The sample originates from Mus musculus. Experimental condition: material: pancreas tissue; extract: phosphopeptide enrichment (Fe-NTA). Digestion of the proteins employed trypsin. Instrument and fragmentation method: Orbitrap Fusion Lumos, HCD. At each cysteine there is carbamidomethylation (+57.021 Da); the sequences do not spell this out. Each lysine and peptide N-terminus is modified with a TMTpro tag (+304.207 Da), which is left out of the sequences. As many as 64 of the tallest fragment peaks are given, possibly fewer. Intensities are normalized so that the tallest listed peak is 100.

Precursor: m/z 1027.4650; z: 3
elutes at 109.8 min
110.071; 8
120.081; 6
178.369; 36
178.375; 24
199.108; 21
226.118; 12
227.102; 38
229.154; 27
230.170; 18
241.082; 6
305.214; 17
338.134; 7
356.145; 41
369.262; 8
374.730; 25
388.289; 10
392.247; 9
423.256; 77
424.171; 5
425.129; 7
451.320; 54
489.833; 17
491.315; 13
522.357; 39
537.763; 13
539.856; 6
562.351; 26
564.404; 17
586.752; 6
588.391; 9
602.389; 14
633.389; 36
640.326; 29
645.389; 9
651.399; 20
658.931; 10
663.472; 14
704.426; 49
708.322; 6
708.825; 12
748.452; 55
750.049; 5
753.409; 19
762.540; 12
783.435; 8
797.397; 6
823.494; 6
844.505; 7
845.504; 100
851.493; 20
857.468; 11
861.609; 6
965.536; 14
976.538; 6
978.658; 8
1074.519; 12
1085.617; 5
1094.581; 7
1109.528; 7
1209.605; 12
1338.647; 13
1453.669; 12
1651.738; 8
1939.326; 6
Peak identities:
y1 +K 451.320
y2 +A 522.357
y3 +E 651.399
y4 +P 748.452
y4 2+ 374.730
y5 +P 845.504
y5 2+ 423.256
y6 +M 976.538
b1 +S 392.247
b2 +V 491.315
b3 +A 562.351
b4 +A 633.389
b5 +A 704.426
b6 +F 851.493
b7 +N 965.536
b8 +E 1094.581
b9 +D 1209.605
b10 +E 1338.647
b11 +D 1453.669
b13-H3PO4 1651.738
a6 823.494
int(EP-CO) 199.108
int(EP) 227.102
int(EPE-H2O) 338.134
int(EPE) 356.145
immonium F 120.081
tag ion 305.214
Peptide candidates:
1. SVAAAFNEDEDS(ph)EPEEMPPEAK, probability 99%
Mods: phosphorylation on S12; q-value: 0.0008; From protein: PEST proteolytic signal-containing nuclear protein (Pcnp, Q6P8I4); Residues: 108-129; Residues the ladder does not order: S12-E16